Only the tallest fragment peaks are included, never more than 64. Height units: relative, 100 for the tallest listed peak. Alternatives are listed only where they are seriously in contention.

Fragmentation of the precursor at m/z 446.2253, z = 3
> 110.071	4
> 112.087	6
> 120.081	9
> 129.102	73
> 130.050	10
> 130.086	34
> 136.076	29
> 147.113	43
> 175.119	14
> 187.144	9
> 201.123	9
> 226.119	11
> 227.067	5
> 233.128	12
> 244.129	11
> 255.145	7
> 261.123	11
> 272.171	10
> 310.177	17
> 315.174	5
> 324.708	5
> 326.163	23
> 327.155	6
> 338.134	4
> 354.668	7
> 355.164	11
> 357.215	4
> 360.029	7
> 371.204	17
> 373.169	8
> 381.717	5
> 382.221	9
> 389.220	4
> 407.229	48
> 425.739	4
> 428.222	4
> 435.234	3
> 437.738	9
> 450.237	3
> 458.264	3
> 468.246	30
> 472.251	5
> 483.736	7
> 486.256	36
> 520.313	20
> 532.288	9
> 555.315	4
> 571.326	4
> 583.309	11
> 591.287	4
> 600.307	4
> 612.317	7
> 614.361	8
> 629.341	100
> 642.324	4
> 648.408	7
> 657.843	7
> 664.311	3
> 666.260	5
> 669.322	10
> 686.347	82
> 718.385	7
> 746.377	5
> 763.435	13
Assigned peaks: 175.119 -> y1, 272.171 -> y2, 435.234 -> y3, 532.288 -> y4, 629.341 -> y5, 315.174 -> y5^2, 483.736 -> y8^2, 371.204 -> b3, 472.251 -> b4, 354.668 -> b6^2, 255.145 -> y2-NH3, 612.317 -> y5-NH3, 120.081 -> b2-NH3^2, 338.134 -> internal TVD[+21.9819], 112.087 -> imm(R-NH3), 136.076 -> imm(Y)
First choice: RVDTVDPPYPR + a sodium ion in place of a proton (+21.982 Da) (site open)
Assignment confidence: 0.90
Other possibilities: nothing close

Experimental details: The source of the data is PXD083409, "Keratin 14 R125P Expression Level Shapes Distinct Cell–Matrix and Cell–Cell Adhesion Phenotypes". Species: Homo sapiens. Experimental condition: material: integrin adhesion complexes from keratinocytes; time: 72 h culture; extract: DTBP-crosslinked integrin adhesion complex isolation, in-gel trypsin digestion. The protease here was trypsin. The peptides were measured on Q Exactive HF.